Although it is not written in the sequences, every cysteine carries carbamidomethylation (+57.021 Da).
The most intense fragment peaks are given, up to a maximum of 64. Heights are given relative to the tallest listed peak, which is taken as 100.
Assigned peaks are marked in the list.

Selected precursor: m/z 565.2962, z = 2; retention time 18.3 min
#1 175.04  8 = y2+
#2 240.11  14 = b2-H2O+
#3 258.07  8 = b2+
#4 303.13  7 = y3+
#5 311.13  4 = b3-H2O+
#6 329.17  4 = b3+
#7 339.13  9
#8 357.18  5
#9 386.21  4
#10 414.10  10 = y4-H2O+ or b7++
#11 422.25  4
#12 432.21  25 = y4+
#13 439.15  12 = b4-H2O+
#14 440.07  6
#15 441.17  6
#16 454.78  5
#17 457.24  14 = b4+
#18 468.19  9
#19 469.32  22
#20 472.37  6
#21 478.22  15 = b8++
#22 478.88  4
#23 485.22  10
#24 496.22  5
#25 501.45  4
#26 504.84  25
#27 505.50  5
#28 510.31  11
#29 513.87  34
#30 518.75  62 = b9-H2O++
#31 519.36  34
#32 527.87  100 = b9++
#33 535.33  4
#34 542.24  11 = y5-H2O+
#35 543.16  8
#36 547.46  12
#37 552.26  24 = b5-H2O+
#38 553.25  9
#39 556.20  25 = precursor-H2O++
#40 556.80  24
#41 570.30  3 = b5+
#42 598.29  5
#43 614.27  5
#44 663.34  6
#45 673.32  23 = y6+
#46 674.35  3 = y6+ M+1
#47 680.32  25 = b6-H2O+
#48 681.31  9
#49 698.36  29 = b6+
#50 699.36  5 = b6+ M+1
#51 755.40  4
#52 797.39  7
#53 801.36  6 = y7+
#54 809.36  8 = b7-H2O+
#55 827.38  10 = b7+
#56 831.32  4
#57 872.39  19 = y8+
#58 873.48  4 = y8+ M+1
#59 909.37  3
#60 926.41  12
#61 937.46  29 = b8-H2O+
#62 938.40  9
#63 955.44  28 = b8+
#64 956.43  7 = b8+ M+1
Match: EKAQLQEQVG (0.99)
Modified residues: none | Elemental formula: C47H80N14O18 | Share of listed intensity explained: 62% | Backbone bonds with an ion: 8 of 9

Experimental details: Conditions of this sample: run type: standard; material: synthetic tryptic peptide pool. Instrument and fragmentation method: Orbitrap Fusion ETD, CID. Fragments were measured at unit resolution, so match them within 0.5 m/z. These are synthetic peptides, not a digest.